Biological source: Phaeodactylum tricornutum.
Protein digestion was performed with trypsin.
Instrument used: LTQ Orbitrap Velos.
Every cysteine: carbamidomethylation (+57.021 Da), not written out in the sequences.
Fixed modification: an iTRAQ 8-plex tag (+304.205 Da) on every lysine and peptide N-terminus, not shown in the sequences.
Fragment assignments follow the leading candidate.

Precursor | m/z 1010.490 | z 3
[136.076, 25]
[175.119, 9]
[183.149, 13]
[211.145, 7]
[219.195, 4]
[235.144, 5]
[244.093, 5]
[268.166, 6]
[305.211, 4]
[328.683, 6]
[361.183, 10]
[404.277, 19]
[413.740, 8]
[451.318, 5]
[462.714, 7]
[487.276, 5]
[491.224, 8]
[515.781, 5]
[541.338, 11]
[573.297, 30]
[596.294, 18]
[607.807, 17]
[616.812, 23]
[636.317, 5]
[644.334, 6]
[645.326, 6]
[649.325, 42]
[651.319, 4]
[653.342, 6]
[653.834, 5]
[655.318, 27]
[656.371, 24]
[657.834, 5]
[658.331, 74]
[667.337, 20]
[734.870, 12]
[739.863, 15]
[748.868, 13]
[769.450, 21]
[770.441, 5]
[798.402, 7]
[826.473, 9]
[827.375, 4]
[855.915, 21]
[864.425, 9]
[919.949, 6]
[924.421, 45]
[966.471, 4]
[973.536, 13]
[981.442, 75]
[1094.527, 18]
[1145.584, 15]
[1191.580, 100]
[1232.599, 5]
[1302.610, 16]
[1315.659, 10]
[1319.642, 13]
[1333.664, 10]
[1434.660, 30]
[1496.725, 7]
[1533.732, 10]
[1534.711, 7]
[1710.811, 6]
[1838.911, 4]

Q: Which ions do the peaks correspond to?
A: {"y11": 1191.580, "y9": 981.442, "b10-H2O++": 658.331, "y8": 924.421, "b8++": 573.297, "y13": 1434.660, "y5": 655.318, "imm Y": 136.076, "b3": 656.371, "b9++": 616.812, "b4": 769.450, "b13++": 855.915, "b10++": 667.337, "b1": 404.277, "y10": 1094.527, "y11++": 596.294, "b9-H2O++": 607.807, "y12-NH3": 1302.610, "b11-H2O++": 739.863, "b8": 1145.584, "int(PL-CO)": 183.149, "b11++": 748.868, "b6": 973.536, "y12": 1319.642, "b2": 541.338, "y14": 1533.732, "b10": 1333.664, "b10-H2O": 1315.659, "y3": 361.183, "y1": 175.119, "b5": 826.473, "b5++": 413.740, "y9++": 491.224, "y8++": 462.714, "b11": 1496.725, "b12++": 798.402, "int(PL)": 211.145, "int(PLG)": 268.166, "b14++": 919.949, "b3++": 328.683, "b13": 1710.811, "b7++": 515.781, "b6++": 487.276, "int(DQ)": 244.093, "whole tag": 305.211, "y7": 827.375, "y12-H2O++": 651.319}

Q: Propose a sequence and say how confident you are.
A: VHDIGFGDSTYVDQPLGPGDFFGER
Estimated confidence: 99%
Other contenders: n/a